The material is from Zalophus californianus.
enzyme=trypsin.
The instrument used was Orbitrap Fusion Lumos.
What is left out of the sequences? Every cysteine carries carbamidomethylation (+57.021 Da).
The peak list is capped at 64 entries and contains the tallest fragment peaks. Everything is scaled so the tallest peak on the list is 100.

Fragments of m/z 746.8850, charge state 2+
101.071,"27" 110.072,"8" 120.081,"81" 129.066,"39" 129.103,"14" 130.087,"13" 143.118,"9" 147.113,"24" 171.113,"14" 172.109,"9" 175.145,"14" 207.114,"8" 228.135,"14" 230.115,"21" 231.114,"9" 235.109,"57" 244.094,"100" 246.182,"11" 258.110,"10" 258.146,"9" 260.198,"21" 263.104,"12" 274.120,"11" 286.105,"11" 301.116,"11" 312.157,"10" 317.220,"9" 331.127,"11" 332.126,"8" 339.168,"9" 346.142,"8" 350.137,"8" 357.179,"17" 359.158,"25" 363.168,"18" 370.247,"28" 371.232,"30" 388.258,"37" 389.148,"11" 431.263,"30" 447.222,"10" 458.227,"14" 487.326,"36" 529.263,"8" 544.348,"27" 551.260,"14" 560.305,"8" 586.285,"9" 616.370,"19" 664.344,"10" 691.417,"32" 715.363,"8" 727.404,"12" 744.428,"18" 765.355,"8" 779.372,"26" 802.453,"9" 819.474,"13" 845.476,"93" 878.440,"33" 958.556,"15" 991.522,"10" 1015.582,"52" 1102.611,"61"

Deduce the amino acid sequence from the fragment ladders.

With a charge of 2+, the precursor at m/z 746.8850 amounts to 1491.755 Da as a neutral molecule.

y series read C-terminus first; origin at water plus a proton (19.018):
y1 147.113: +128.095 = K
y2 260.198: +113.085 = L/I
y3 388.258: +128.060 = Q
y4 487.326: +99.068 = V
y5 616.370: +129.044 = E
y6 744.428: +128.058 = Q
y7 845.476: +101.048 = T
y8 958.556: +113.080 = L/I
y9 1015.582: +57.026 = G
y10 1102.611: +87.029 = S
Delta (MH+ - last y): 390.15 = a stretch of undetermined residues

b series, read from the N-terminus, starting from a proton (1.007):
b? 129.066: +128.059 = a mass that would fit Q, or A + G
b? 244.094: +115.028 = D

Joining the ladders at b 244.094 and y 1102.611: 147.06 = F

Reading, N- to C-terminus: (128.059 Da)DFSGLTQEVQLK (unresolved stretches are given as masses). Read L as L or I.

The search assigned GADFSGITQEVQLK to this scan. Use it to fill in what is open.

Gap 128.059 -> GA (128.059)
Calculated mass 1491.757 Da; observed 1491.755 Da.

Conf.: 99%
Peak identities: 244.09 -> b3, 845.48 -> y7, 120.08 -> immonium F, 1102.61 -> y10, 235.11 -> int FS, 1015.58 -> y9, 129.07 -> b2, 388.26 -> y3, 487.33 -> y4, 371.23 -> y3-NH3, 370.25 -> y3-H2O, 101.07 -> a2, 359.16 -> int TQE, 147.11 -> y1, 230.12 -> int TQ, 260.20 -> y2, 616.37 -> y5, 744.43 -> y6, 357.18 -> int QEV, 958.56 -> y8, 458.23 -> int TQEV, 129.10 -> y1-H2O, 171.11 -> int GI, 228.14 -> int VQ, 130.09 -> y1-NH3, 263.10 -> int DF, 727.40 -> y6-NH3, 258.11 -> int QE, 258.15 -> int SGI, 339.17 -> int QEV-H2O, 143.12 -> int GI-CO, 350.14 -> int DFS, 332.13 -> int DFS-H2O, 207.11 -> int FS-CO